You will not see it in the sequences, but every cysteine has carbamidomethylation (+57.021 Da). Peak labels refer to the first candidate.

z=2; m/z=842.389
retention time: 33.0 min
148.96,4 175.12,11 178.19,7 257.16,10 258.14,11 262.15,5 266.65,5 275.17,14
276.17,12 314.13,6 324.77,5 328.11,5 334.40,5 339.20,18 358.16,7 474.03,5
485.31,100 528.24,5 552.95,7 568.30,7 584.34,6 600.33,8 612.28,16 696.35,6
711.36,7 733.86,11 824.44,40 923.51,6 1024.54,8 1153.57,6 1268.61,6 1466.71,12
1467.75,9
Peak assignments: y7 at 824.44, y5 at 612.28, y13 at 1466.71, y13^2+ at 733.86, y1 at 175.12, y9 at 1024.54, y10-18^2+ at 568.30, y6 at 711.36, y8 at 923.51, y11 at 1268.61, int(PTD) at 314.13
Candidate sequences:
1) GCPTDETVLVHENGR (99%)
Elemental formula: C68H110N22O26S | Backbone bonds with an ion: 8 of 14 | From protein: Beta-tectorin (TECTB, Q96PL2) | Location: 224-238 | Taxon: Homo sapiens | Residues whose order the peaks leave open: G1-C2, P3-T4, D5-E6, H11-G14

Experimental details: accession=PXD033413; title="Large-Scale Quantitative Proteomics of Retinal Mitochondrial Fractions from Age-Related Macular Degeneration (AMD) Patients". Sample source (organism): Homo sapiens. Conditions of this sample: material: retinal pigment epithelium, organelle-enriched fraction; clinical group: early AMD (Minnesota Grading System stage 2). Enzyme used for proteolysis: trypsin. Spectrometer: Orbitrap Fusion Lumos.